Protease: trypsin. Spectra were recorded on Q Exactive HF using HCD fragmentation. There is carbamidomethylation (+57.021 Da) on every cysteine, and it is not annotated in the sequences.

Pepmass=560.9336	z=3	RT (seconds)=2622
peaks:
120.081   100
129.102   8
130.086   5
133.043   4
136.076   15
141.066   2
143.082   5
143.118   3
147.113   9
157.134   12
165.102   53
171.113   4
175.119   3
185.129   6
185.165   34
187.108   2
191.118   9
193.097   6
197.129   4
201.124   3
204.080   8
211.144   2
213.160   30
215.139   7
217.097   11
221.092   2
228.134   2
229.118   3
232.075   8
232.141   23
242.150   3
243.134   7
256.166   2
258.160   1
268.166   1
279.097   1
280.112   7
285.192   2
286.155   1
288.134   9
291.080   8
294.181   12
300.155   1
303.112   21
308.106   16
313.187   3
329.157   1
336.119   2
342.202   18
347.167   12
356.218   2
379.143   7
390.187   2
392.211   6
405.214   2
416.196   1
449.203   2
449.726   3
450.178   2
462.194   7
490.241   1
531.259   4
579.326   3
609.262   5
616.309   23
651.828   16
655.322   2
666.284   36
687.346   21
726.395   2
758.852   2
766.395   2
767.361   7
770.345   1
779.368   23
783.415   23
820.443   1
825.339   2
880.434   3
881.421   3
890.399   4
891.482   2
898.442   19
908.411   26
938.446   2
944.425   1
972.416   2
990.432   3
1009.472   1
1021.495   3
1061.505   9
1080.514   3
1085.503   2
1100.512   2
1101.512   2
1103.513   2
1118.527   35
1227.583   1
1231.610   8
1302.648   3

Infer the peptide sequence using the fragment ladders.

A neutral mass of 1679.779 Da follows from the precursor at m/z 560.9336 with charge 3+.

y ions in order from the C-terminus, measured from water plus a proton (19.018):
y1 147.113: +128.095 = K
y2 294.181: +147.068 = F
y4 579.326: +285.145 = tentatively E + R, or V + W, order unknown
y5 726.395: +147.069 = F
y6 783.415: +57.020 = G
y7 898.442: +115.027 = D
y8 1061.505: +163.063 = Y
y9 1118.527: +57.022 = G
y10 1231.610: +113.083 = L/I
y11 1302.648: +71.038 = A
From the final y ion to the full peptide (MH+): 378.14 = an unresolved gap

b ions in order from the N-terminus, measured from a proton (1.007):
b2 308.106: +307.099 = tentatively C(+57.02) + F, order unknown
b3 379.143: +71.037 = A
b4 450.178: +71.035 = A

Partial sequence: (307.099 Da)AALGYDGF(285.145 Da)FK. I and L are not distinguished.

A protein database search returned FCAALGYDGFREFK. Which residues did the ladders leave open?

- FC[Carbamidomethyl]: calculated 307.099, observed 307.099
- RE: calculated 285.144, observed 285.145
Peptide mass: 1679.777 Da (calculated).

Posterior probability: 99%
Marked peaks: 120.081 F immonium, 1118.527 y9, 783.415 y6, 616.309 y10++, 303.112 internal CAA, 687.346 y12++, 898.442 y7, 308.106 b2, 651.828 y11++, 136.076 Y immonium, 157.134 internal AL-CO, 294.181 y2, 147.113 y1, 1061.505 y8, 129.102 y1-H2O, 204.080 internal CA-CO, 232.075 internal CA, 1231.610 y10, 379.143 b3, 280.112 a2, 767.361 y13++, 185.129 internal AL, 392.211 y6++, 193.097 internal GY-CO, 130.086 y1-NH3, 143.082 internal AA, 133.043 C(cam) immonium, 531.259 y8++, 171.113 internal LG, 313.187 internal AALG, 242.150 internal ALG, 1302.648 y11, 449.726 y7++, 880.434 y7-H2O, 579.326 y4, 143.118 internal LG-CO, 881.421 y7-NH3, 1101.512 y9-H2O isotope, 256.166 internal AAL, 1100.512 y9-H2O, 336.119 internal GYD, 405.214 y3-H2O, 449.203 internal LGYD, 221.092 internal GY, 450.178 b4, 726.395 y5, 766.395 y6-NH3, 490.241 internal GFRE, 416.196 internal CAAL, 279.097 internal YD